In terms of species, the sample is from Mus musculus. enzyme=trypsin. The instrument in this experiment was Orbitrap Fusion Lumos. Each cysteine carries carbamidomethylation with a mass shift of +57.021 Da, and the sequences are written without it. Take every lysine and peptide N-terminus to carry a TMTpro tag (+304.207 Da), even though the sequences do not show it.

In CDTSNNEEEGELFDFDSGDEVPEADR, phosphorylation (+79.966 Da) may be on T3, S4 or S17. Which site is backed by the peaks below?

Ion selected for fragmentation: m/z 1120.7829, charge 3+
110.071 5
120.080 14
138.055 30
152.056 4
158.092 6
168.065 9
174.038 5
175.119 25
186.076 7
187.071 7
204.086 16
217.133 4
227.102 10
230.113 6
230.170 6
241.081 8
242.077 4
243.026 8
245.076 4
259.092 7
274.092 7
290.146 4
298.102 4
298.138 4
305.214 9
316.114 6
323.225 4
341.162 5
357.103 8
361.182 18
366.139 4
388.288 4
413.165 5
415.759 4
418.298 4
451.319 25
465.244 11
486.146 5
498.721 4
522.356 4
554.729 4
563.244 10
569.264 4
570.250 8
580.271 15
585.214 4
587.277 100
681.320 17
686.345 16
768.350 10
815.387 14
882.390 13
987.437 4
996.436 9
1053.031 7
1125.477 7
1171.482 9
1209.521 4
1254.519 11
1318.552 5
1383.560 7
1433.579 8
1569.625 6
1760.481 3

Looking at b4 at 768.350, b5 at 882.390 and b8 at 1254.519, the match is with S17, not with S4. The ion evidence from b3 at 681.320, b5 at 882.390 and b8 at 1254.519 matches a modified S17 and not a modification on T3. Site assignment: S17 (CDTSNNEEEGELFDFDS(ph)GDEVPEADR).

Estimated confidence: 99%
Peak assignments:
- 120.080: imm F
- 158.092: y1-17
- 175.119: y1
- 187.071: EG internal
- 227.102: PE internal
- 241.081: EE-18 internal
- 245.076: DE internal
- 259.092: EE internal
- 290.146: y2
- 298.102: EEG-18 internal
- 298.138: PEA internal
- 305.214: intact tag
- 316.114: EEG internal
- 361.182: y3
- 413.165: PEAD internal
- 465.244: b1
- 569.264: y5-18
- 570.250: y5-17
- 580.271: b2
- 587.277: y5
- 681.320: b3
- 686.345: y6
- 768.350: b4
- 815.387: y7
- 882.390: b5
- 987.437: y9
- 996.436: b6
- 1125.477: b7
- 1171.482: y11-98
- 1254.519: b8
- 1318.552: y12-98
- 1383.560: b9
- 1433.579: y13-98
- 1569.625: b11